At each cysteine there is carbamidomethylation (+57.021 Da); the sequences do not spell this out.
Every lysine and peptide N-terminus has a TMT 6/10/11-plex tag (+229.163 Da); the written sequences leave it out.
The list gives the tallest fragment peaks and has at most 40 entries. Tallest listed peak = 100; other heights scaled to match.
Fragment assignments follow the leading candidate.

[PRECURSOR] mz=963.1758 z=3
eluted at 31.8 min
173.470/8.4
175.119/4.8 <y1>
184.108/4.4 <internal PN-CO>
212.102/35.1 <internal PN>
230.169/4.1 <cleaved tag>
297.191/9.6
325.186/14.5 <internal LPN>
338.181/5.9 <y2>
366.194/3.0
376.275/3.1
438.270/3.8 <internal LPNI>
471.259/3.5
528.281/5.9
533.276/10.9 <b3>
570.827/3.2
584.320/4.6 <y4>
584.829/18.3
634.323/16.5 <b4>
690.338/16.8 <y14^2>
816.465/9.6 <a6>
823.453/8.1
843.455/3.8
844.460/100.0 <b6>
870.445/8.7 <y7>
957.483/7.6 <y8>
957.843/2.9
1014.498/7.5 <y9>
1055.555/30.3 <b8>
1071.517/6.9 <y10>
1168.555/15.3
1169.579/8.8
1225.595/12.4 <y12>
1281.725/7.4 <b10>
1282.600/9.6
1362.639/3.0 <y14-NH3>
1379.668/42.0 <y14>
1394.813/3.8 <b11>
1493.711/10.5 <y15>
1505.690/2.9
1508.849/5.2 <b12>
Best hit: TSDTPLPNILLNPGGPGGSGTQFVYR
Match probability: 99%
Modifications: only the fixed ones
Theoretical neutral mass: 2886.5079 Da
Share of listed intensity explained: 78%
Protein match: Peptidase S33 tripeptidyl aminopeptidase-like C-terminal domain-containing protein (CTHT_0019240, G0S310)
Taxon: Chaetomium thermophilum
Precursor neutral mass: 2886.506 Da
Stretches of unproven order: T1-D3, P5-L6, P7-N8, P13-G14, G15-P16, G20-Q22, F23-V24

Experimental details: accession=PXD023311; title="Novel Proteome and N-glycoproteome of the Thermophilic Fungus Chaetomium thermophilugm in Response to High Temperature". The sample analysed here came from Thermochaetoides thermophila. Recorded for this sample: strain: CGMCC 3.17990; material: mycelium; medium: CCM medium; time: 3 days growth; temperature: 30, 50 and 55 °C mixed in one TMT set; fraction: 3. Digestion was done with trypsin. Run on Q Exactive Plus, fragmented with HCD.